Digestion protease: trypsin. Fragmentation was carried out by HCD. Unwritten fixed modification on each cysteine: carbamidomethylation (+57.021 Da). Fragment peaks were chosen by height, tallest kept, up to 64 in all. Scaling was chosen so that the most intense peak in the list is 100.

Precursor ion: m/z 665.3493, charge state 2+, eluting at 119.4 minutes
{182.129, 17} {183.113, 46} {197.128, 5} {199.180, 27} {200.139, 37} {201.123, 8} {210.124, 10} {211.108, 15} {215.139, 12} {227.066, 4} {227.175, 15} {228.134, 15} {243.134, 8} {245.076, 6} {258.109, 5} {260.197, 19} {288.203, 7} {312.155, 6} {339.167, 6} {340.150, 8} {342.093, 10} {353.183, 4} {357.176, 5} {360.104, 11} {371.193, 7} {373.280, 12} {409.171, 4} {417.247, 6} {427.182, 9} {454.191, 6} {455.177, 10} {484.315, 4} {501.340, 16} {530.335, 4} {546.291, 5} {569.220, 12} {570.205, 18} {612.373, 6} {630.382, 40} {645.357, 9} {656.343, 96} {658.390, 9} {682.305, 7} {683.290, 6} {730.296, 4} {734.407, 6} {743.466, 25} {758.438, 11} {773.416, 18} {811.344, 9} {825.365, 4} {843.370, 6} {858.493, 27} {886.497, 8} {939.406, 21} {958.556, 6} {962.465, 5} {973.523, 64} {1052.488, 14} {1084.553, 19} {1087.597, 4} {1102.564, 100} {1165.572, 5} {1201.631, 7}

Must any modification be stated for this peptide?
Yes, the peptide bears deamidation on Q7.

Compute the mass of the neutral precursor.
First m/z − 1.00728, then × 2: 1328.684 Da.

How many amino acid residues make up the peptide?
11 residues.

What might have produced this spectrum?
1. QVEDDIQ(deam)QLLK, probability 0.98

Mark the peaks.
{"199.180": "LL-CO internal", "200.139": "a2", "210.124": "b2-H2O", "211.108": "b2-NH3", "215.139": "IQ(deam)-CO internal", "227.066": "ED-H2O internal", "227.175": "LL internal", "228.134": "b2", "243.134": "IQ(deam) internal", "245.076": "ED internal", "258.109": "Q(deam)Q internal", "260.197": "y2", "339.167": "b3-H2O", "340.150": "b3-NH3", "342.093": "EDD-H2O internal", "357.176": "b3", "360.104": "EDD internal", "371.193": "IQ(deam)Q internal", "373.280": "y3", "454.191": "b4-H2O", "455.177": "b4-NH3", "484.315": "y4-NH3", "501.340": "y4", "569.220": "b5-H2O", "570.205": "b5-NH3", "630.382": "y5", "656.343": "prec-H2O^2", "682.305": "b6-H2O", "683.290": "b6-NH3", "743.466": "y6", "811.344": "b7-H2O", "858.493": "y7", "939.406": "b8-H2O", "973.523": "y8", "1052.488": "b9-H2O", "1084.553": "y9-H2O", "1102.564": "y9", "1165.572": "b10-H2O", "1201.631": "y10"}